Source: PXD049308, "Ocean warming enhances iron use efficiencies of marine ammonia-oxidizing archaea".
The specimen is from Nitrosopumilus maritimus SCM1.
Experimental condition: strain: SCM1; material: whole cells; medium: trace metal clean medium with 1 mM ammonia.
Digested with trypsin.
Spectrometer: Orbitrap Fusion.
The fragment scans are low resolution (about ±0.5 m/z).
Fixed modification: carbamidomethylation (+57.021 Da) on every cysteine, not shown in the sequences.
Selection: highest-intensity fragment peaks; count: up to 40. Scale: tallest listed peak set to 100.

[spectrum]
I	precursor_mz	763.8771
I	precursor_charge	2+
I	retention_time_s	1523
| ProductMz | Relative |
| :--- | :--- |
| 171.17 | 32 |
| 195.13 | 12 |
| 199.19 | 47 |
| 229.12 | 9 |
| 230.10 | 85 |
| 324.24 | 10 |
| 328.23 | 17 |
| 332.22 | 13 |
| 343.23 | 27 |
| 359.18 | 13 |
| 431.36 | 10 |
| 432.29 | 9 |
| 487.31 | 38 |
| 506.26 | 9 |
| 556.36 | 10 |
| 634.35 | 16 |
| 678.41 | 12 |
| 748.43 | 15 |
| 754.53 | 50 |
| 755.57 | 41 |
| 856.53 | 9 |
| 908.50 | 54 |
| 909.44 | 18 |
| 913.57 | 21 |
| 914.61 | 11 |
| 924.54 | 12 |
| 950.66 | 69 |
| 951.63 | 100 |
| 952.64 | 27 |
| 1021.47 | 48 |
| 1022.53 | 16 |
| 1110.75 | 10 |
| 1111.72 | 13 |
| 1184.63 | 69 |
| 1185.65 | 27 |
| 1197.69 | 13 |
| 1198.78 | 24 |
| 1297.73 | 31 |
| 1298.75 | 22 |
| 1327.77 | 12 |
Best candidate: TQIYICNFPTNR - near certain, 99%
Molecular formula: C67H103N19O20S | Share of listed intensity explained: 47% | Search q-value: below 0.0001 | Measured neutral mass: 1525.740 Da | Order not fixed by the main ion series: T1-Q2, P9-R12
Annotation:
y4+ 487.31
y5+ 634.35
y6+ 748.43
y7+ 908.50
y8+ 1021.47
y9+ 1184.63
y10+ 1297.73
b2+ 230.10
b3+ 343.23
b4+ 506.26
prec-H2O++ 754.53
y7+ isotope 909.44
y9+ isotope 1185.65
y10+ isotope 1298.75